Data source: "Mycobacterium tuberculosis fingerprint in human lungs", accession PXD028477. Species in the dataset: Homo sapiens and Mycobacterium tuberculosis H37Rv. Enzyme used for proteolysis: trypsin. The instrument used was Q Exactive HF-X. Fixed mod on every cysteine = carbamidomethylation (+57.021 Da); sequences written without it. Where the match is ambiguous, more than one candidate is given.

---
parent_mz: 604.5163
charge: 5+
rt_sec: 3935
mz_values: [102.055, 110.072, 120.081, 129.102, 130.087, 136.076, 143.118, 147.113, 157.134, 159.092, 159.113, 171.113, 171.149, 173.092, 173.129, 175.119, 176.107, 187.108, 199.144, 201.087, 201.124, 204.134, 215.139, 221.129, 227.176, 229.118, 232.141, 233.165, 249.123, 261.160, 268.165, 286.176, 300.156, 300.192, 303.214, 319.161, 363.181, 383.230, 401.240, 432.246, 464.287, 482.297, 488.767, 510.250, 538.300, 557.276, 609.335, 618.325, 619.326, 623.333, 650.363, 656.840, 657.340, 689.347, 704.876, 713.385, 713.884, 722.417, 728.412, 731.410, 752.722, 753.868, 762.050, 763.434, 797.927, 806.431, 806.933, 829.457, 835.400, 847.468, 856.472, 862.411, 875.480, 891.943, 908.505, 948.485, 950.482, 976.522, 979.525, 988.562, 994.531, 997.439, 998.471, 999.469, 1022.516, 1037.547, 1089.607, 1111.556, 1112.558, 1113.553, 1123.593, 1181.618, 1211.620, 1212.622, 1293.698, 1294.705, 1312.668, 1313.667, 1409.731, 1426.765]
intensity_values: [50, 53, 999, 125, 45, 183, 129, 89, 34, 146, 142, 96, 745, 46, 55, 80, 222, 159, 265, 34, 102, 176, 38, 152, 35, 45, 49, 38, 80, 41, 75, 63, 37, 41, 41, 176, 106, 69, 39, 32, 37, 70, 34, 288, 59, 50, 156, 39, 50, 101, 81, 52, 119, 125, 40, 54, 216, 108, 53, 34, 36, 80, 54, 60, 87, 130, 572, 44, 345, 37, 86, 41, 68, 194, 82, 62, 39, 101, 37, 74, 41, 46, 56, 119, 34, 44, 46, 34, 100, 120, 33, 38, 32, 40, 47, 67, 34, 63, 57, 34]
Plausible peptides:
  FTVDRPFLFLIYEHRTSCLLFMGR: 0.98
Mods: only the fixed ones
Formula: C141H212N36O34S2
Precursor error: +1.4 ppm
Share of listed intensity explained: 31%
Bonds covered: 13 of 23
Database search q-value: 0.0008
Taxon: Homo sapiens
Order not fixed by the main ion series: F1-T2, V3-R5, P6-L8, H14-L19
Matched peaks: 120.081: imm. F, 835.400: y13 2+, 510.250: y4, 891.943: y14 2+, 136.076: imm. Y, 221.129: a2, 689.347: y11 2+, 363.181: y3, 976.522: b8, 623.333: y5, 753.868: y12 2+, 175.119: y1, 249.123: b2, 948.485: y15 2+, 110.072: imm. H, 619.326: b5, 102.055: imm. E, 232.141: y2, 488.767: b8 2+, 1123.593: b9